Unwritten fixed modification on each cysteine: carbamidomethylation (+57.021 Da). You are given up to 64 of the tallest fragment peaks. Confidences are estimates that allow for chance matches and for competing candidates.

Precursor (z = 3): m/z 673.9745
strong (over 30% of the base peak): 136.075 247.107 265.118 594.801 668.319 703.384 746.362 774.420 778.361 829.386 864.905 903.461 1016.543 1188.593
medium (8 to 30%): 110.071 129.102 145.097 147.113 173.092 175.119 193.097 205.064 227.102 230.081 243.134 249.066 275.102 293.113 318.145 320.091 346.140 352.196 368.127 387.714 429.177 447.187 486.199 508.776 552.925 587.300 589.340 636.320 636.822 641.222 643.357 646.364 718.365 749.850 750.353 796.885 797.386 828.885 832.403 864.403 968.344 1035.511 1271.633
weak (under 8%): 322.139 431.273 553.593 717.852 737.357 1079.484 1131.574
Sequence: EYATGYM(ox)GDLEAGGGTQKR - very strong, 99%
Modified residues: oxidation on M7
Chemical formula: C84H130N24O32S
Share of listed intensity explained: 82%
Cleavages seen: 15 of 18
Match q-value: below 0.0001
Measured neutral mass: 2018.902 Da
Order taken from the database: E1-Y2, G15-T16, Q17-K18
Ion assignments:
136.075,Imm-Y
145.097,int. AT-CO
173.092,int. AT
175.119,y(1)
205.064,int. M(ox)G
243.134,int. LE
265.118,a(2)
275.102,b(2)-H2O
293.113,b(2)
320.091,int. M(ox)GD
322.139,int. TGY
346.140,b(3)-H2O
352.196,y(7)++
368.127,int. GYM(ox)
387.714,y(8)++
431.273,y(3)
447.187,b(4)-H2O
508.776,y(10)++
552.925,y(16)+++
589.340,y(5)
594.801,y(12)++
636.320,y(13)-CH4SO++
636.822,y(13)-CH4SO++ 13C
646.364,y(6)
668.319,y(13)++
703.384,y(7)
717.852,y(14)-CH4SO++
746.362,y(15)-CH4SO++
749.850,y(14)++
750.353,y(14)++ 13C
774.420,y(8)
778.361,y(15)++
796.885,y(16)-CH4SO++
797.386,y(16)-CH4SO++ 13C
828.885,y(16)++
829.386,y(16)++ 13C
832.403,y(17)-CH4SO++
864.403,y(17)++
864.905,y(17)++ 13C
903.461,y(9)
1016.543,y(10)
1131.574,y(11)
1188.593,y(12)
1271.633,y(13)-CH4SO

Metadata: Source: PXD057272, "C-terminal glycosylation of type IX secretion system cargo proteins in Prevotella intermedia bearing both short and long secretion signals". Sample species: Prevotella intermedia ATCC 25611 = DSM 20706. The protease used was trypsin. Instrument: Orbitrap Fusion Lumos.